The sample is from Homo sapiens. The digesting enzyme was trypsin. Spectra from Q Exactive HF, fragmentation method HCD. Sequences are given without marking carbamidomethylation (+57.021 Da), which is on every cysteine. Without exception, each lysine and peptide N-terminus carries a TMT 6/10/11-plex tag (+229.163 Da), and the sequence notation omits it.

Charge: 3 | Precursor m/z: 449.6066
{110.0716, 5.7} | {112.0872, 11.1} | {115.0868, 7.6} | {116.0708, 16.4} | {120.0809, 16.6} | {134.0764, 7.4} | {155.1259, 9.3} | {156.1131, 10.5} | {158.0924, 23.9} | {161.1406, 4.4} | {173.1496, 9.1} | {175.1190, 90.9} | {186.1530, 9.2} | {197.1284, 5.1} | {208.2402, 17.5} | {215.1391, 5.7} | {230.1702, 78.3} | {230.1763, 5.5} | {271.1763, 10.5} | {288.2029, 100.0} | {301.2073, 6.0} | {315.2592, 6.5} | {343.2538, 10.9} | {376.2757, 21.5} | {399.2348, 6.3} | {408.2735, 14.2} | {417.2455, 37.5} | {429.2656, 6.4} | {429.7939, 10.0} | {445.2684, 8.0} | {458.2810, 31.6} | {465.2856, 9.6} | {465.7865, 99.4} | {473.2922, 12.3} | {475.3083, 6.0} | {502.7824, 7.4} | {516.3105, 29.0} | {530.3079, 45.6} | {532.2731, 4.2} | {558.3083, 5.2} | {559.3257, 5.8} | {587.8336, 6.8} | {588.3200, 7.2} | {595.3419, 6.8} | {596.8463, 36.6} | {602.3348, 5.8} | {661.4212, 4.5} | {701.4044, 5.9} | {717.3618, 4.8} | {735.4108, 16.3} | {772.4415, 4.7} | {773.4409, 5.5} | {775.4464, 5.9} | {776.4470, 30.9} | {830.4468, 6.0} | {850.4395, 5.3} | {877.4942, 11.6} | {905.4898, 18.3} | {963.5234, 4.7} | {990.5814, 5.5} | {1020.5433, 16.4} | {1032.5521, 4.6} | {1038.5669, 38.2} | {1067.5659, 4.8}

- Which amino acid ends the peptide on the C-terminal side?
  It is arginine (R).

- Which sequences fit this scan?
  LDKDEIR
Reliability: 99%
Competing matches: -

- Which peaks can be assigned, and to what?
  imm R-NH3: 112.0872
y1-NH3: 158.0924
y1: 175.1190
cleaved tag: 230.1702
y2-NH3: 271.1763
y2: 288.2029
a1: 315.2592
b1: 343.2538
y3-H2O: 399.2348
b3 2+: 408.2735
y3: 417.2455
y5 2+: 445.2684
b2: 458.2810
b4 2+: 465.7865
internal DK: 473.2922
y6 2+: 502.7824
b5 2+: 530.3079
y4: 532.2731
internal DKD: 588.3200
internal KDE: 602.3348
internal DKDE: 717.3618

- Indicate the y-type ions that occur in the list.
  y1, y2, y3, y4, y5 and y6.

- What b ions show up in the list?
  b1, b2, b3, b4 and b5.

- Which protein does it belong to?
  Reticulocalbin-1 (RCN1, Q15293), residues 264 to 270.